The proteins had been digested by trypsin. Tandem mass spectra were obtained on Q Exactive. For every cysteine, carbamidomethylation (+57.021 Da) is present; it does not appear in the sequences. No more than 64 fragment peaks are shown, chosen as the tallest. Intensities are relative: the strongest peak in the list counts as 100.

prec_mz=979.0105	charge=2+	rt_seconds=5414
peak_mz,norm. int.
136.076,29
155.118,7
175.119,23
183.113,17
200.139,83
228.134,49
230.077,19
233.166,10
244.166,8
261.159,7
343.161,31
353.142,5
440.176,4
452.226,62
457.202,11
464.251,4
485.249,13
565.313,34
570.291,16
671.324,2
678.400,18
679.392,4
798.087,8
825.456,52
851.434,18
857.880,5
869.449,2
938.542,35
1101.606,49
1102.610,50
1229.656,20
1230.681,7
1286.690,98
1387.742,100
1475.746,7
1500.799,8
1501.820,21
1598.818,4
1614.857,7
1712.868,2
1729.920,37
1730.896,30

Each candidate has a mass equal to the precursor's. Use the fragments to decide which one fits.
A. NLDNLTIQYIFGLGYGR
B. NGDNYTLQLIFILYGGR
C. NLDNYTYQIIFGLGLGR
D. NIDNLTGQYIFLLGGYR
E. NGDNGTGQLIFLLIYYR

D. How many b and y ions match? 13 for A, 6 for B, 7 for C, 18 for D and 1 for E.

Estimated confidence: secure
Interpreted peaks: 136.076 imm. Y | 175.119 y1 | 200.139 a2 | 228.134 b2 | 230.077 int. DN | 233.166 int. IF-CO | 261.159 int. IF | 343.161 b3 | 440.176 b4-NH3 | 452.226 y4 | 457.202 b4 | 565.313 y5 | 570.291 b5 | 671.324 b6 | 678.400 y6 | 825.456 y7 | 938.542 y8 | 1101.606 y9 | 1102.610 y9 13C | 1229.656 y10 | 1286.690 y11 | 1387.742 y12 | 1500.799 y13 | 1614.857 y14 | 1712.868 y15-NH3 | 1729.920 y15